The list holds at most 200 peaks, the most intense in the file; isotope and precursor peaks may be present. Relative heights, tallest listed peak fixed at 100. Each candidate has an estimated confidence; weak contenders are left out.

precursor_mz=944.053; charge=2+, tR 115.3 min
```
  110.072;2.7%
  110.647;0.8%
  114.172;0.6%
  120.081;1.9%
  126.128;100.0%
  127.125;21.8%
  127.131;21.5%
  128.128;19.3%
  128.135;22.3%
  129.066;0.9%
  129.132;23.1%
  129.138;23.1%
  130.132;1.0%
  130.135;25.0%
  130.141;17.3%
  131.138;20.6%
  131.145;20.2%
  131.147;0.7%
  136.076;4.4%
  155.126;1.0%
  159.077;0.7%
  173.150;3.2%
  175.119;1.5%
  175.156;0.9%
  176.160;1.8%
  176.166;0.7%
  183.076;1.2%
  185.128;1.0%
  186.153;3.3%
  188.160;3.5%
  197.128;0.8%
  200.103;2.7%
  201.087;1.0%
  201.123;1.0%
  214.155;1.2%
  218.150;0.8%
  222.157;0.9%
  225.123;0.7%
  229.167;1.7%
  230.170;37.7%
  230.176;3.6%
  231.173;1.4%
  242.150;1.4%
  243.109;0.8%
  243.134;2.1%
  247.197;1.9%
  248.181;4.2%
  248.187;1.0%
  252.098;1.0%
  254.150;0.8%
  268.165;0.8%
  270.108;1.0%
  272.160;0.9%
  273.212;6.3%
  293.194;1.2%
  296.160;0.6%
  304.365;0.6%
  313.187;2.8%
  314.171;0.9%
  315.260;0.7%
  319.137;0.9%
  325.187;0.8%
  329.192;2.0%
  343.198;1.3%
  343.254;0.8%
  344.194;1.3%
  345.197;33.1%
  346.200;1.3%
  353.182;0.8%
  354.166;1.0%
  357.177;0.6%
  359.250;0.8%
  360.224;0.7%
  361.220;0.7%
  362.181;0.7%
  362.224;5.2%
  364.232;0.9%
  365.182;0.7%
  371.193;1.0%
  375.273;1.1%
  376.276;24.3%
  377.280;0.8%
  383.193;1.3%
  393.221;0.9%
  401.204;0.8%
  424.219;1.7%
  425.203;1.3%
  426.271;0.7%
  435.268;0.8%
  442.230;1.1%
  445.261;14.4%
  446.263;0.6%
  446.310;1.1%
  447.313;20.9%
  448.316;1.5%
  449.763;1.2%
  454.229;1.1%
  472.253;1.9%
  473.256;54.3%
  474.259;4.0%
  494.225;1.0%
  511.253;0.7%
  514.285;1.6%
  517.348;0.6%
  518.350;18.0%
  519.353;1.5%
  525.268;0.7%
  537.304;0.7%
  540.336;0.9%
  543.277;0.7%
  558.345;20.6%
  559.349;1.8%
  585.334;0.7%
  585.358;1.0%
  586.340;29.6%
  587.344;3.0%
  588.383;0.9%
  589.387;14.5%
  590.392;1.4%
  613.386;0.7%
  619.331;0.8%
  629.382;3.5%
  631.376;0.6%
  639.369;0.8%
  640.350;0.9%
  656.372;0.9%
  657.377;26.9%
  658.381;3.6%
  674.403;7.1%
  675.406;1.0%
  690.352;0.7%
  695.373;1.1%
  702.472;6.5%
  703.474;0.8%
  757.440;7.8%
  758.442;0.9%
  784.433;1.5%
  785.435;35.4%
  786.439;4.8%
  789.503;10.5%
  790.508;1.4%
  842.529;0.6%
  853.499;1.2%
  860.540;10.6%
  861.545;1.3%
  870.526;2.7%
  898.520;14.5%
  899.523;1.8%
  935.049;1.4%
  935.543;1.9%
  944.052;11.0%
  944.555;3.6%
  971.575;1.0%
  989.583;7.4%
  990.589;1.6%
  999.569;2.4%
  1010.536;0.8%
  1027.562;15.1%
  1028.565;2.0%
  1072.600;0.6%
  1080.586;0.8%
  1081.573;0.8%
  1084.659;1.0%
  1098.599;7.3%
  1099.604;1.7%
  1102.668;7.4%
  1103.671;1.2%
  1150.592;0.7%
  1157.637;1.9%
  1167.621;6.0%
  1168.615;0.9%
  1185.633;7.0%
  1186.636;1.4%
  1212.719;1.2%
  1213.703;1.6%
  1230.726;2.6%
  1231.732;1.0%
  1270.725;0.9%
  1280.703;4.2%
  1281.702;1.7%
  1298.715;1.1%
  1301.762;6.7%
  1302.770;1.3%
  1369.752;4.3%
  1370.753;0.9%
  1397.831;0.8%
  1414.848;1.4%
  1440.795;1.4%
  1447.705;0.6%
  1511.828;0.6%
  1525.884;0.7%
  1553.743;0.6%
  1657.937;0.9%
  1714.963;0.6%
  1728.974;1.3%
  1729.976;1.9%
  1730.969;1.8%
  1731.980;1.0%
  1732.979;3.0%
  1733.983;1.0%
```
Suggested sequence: (tmt)-DQIAQLEASLAAAK(tmt) - confident
Formula: C77[13C]8H145N19[15N]2O26 | Theoretical neutral mass: 1886.0879 Da | Backbone bonds with an ion: 13 of 13 | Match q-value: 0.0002 | From protein: Lamin-B1 (LMNB1, P20700) | Taxon: Homo sapiens | Stretches of unproven order: none
Assigned peaks: 126.13 = reporter ion, 473.26 = b2, 230.17 = whole tag, 785.44 = b5, 345.20 = b1, 586.34 = b3, 657.38 = b4, 130.14 = reporter ion, 376.28 = y1, 129.13 = reporter ion, 129.14 = reporter ion, 128.14 = reporter ion, 127.13 = reporter ion, 127.13 = reporter ion, 447.31 = y2, 131.14 = reporter ion, 558.35 = a3, 131.15 = reporter ion, 128.13 = reporter ion, 518.35 = y3, 130.14 = reporter ion, 1027.56 = b7, 589.39 = y4, 898.52 = b6, 445.26 = a2, 944.05 = p++, 860.54 = y7, 789.50 = y6, 757.44 = a5, 989.58 = y8, 1102.67 = y9, 1098.60 = b8, 1185.63 = b9, 1301.76 = y11, 702.47 = y5, 1167.62 = b9-H2O, 786.44 = b5 M+1, 1369.75 = b11, 1280.70 = b10-H2O, 474.26 = b2 M+1, 944.56 = p++ M+1, 658.38 = b4 M+1, 629.38 = a4, 587.34 = b3 M+1, 313.19 = int QIA, 870.53 = a6, 200.10 = int AQ, 1230.73 = y10, 999.57 = a7, 243.13 = int LE, 1028.57 = b7 M+1, 935.54 = p-NH3++, 1157.64 = a9, 899.52 = b6 M+1, 559.35 = a3 M+1, 1099.60 = b8 M+1, 1281.70 = b10-H2O M+1, 990.59 = y8 M+1, 1213.70 = y10-NH3, 448.32 = y2 M+1, 519.35 = y3 M+1, 1186.64 = b9 M+1, 1440.80 = b12, 242.15 = int QI, 1414.85 = y12, 590.39 = y4 M+1, 231.17 = whole tag M+1, 790.51 = y6 M+1, 935.05 = p-H2O++, 1302.77 = y11 M+1, 346.20 = b1 M+1, 861.55 = y7 M+1, 343.20 = int ASLA, 1103.67 = y9 M+1, 214.16 = int QI-CO, 1212.72 = y10-H2O, 183.08 = int EA-H2O, 442.23 = int AQLE, 1298.72 = b10, 971.58 = y8-H2O, 201.12 = int SL, 371.19 = int QLE, 185.13 = int IA, 1084.66 = y9-H2O, 201.09 = int EA, 130.13 = reporter ion, 1231.73 = y10 M+1, 272.16 = int ASL, 758.44 = a5 M+1, 314.17 = int LEA, 1270.73 = a10, 1370.75 = b11 M+1, 640.35 = b4-NH3, 1168.62 = b9-H2O M+1, 254.15 = int ASL-H2O, 639.37 = b4-H2O, 353.18 = int QLE-H2O, 401.20 = int LEAS, 359.25 = y1-NH3, 1081.57 = b8-NH3, 1397.83 = y12-NH3, 703.47 = y5 M+1, 377.28 = y1 M+1, 1080.59 = b8-H2O, 1010.54 = b7-NH3, 1525.88 = y13-NH3, 131.15 = reporter ion, 225.12 = int LE-H2O, 159.08 = int AS, 426.27 = int IAQL, 446.26 = a2 M+1, 1511.83 = b13, 842.53 = y7-H2O, 296.16 = int LEA-H2O

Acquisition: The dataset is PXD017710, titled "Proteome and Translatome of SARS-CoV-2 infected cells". Sample from Homo sapiens. The proteins underwent trypsin digestion. Acquisition details: instrument Q Exactive HF, fragmentation HCD.